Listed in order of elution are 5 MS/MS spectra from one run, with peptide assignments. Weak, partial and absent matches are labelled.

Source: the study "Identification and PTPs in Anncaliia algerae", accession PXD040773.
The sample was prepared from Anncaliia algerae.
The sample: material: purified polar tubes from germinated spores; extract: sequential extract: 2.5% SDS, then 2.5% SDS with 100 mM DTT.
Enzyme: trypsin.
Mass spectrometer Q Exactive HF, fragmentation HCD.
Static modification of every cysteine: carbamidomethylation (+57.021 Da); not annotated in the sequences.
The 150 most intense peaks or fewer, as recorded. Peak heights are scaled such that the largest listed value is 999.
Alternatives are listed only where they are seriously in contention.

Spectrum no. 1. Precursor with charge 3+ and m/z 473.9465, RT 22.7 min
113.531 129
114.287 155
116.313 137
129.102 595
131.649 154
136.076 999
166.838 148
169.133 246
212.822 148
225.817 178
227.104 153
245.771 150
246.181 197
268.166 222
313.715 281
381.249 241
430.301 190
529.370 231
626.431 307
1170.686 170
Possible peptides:
#1 LKYPEYPVAIVK, probability 90%
Cleavages seen: 4 of 11
Order not fixed by the main ion series: L1-Y6, A9-I10, V11-K12
Matched peaks: 136.076 imm(Y), 129.102 y1-18, 313.715 y6^2+, 381.249 int PVAI, 529.370 y5, 268.166 int PVA, 246.181 y2, 430.301 y4, 227.104 int PE

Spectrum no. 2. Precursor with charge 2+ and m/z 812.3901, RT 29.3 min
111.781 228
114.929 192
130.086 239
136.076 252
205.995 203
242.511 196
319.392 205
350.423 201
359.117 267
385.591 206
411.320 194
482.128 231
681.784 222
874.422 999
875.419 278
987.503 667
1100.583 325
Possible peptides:
#1 SDSSFLLGAAHEFSR, probability 60%
Matched peaks: 874.422 y8, 987.503 y9, 1100.583 y10, 875.419 y8 M+1, 359.117 b4-18

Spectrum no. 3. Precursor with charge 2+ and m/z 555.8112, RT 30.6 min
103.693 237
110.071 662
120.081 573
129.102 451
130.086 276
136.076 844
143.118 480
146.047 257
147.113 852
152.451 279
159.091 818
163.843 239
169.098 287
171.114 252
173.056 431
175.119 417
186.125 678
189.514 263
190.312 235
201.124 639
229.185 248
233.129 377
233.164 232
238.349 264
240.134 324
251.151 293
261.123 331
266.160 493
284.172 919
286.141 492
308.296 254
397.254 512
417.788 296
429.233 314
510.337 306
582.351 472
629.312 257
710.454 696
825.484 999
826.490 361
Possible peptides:
#1 DGLDSLLLHK, probability 99%
Cleavages seen: 7 of 9
Taxon: Anncaliia algerae
Order not fixed by the main ion series: D1-G2, S5-L6
Matched peaks: 825.484 y7, 284.172 y2, 147.113 y1, 710.454 y6, 110.071 imm(H), 397.254 y3, 266.160 y2-18, 286.141 b3, 129.102 y1-18, 173.056 b2, 826.490 y7 M+1, 429.233 int LDSL, 510.337 y4, 130.086 y1-17

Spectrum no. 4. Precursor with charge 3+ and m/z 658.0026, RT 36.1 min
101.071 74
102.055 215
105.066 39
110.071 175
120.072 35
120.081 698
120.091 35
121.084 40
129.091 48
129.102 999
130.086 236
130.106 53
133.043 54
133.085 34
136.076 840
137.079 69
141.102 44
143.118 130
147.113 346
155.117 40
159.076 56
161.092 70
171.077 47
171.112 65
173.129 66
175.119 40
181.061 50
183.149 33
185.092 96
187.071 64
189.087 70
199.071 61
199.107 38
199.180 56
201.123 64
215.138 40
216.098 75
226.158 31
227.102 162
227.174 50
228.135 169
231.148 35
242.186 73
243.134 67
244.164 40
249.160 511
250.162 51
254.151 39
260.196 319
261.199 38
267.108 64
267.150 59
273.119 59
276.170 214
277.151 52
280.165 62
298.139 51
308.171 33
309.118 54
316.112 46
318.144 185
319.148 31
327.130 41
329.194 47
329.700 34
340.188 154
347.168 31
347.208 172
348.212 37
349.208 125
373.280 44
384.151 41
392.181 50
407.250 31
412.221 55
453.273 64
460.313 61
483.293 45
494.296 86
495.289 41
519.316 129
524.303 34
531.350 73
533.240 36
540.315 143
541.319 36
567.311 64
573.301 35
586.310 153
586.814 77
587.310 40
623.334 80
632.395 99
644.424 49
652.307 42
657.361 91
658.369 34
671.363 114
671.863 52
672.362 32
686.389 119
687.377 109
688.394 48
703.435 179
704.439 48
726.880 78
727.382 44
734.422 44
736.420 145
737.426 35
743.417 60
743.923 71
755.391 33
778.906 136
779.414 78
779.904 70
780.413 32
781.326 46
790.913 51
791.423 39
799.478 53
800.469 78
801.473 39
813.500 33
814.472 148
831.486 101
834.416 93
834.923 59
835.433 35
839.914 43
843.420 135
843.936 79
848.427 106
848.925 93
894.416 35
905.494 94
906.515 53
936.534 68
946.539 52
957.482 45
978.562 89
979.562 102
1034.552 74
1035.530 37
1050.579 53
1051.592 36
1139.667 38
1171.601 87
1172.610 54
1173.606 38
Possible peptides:
#1 YLDAESDKNSIIESFLK, probability 99%
Cleavages seen: 10 of 16
Taxon: Anncaliia algerae
Order not fixed by the main ion series: Y1-L2, E5-K8, S10-I11, S14-F15
Matched peaks: 129.102 y1-18, 136.076 imm(Y), 120.081 imm(F), 249.160 a2, 147.113 y1, 260.196 y2, 130.086 y1-17, 102.055 imm(E), 736.420 y6, 848.427 y15^2+, 831.486 y7-18, 848.925 y15^2+ M+1, 494.296 y4, 623.334 y5, 242.186 y2-18, 137.079 imm(Y) M+1, 936.534 y8, 1050.579 y9, 130.106 y1-18 M+1, 277.151 b2, 790.913 y14^2+, 250.162 a2 M+1, 392.181 b3, 316.112 int DAE, 839.914 y15-17^2+, 121.084 imm(F) M+1, 261.199 y2 M+1, 737.426 y6 M+1, 755.391 y13^2+

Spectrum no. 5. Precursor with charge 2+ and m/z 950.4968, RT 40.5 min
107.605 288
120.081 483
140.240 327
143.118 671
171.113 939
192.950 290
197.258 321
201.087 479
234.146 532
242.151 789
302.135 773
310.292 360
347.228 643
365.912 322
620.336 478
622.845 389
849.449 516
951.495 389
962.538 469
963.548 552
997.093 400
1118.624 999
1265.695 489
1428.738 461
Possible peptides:
#1 AVAETYFGVITQCILSK, probability 99%
Cleavages seen: 10 of 16
Order not fixed by the main ion series: A1-V2, E4-T5, G8-V9, T11-Q12, C13-I14, S16-K17
Matched peaks: 1118.624 y10, 171.113 b2, 242.151 b3, 302.135 int AET, 143.118 a2, 347.228 y3, 963.548 y8 M+1, 234.146 y2, 849.449 y7, 1265.695 y11, 120.081 imm(F), 201.087 int AE, 620.336 y5, 962.538 y8, 1428.738 y12